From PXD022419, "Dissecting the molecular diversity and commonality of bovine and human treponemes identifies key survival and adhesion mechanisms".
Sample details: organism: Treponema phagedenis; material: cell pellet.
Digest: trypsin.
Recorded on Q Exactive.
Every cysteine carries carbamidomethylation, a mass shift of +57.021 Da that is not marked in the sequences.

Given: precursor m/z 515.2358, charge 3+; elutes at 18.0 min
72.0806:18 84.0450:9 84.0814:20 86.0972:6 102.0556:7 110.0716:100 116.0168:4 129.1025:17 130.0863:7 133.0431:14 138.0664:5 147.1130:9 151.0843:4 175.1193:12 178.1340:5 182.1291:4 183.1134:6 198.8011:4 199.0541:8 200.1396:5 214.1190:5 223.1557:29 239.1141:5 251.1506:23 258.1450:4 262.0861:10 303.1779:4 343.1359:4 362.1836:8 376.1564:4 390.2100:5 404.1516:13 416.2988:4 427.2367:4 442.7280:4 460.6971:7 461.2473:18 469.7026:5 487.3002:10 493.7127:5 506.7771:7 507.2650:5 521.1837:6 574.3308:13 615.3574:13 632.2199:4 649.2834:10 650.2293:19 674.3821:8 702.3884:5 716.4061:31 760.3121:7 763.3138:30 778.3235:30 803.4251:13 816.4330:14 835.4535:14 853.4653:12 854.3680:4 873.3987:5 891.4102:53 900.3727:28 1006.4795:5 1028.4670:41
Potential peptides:
#1 CEGNETHTQALQR 99%
Modified residues: only the fixed ones
Calculated monoisotopic mass: 1542.6845 Da
From protein: 8-oxo-dGTP diphosphatase (FUT82_08470, A0A0B7GYF1)
Protein positions: 37-49
Explained peaks:
mz,ion
84.05,immonium E-H2O
86.10,immonium L/I
102.06,immonium E
110.07,immonium H
133.04,a(1)
175.12,y(1)
262.09,a(2)
303.18,y(2)
427.24,y(7)^2
487.30,y(4)
615.36,y(5)
716.41,y(6)
835.45,y(7)-H2O
853.47,y(7)
Apparently also in the isolation window: VNNQIASQR, charge 2, m/z 515.28; its peaks: b(2) 214.12, y(3) 390.21, y(4) 461.25, y(5) 574.33, y(6) 702.39, y(7) 816.43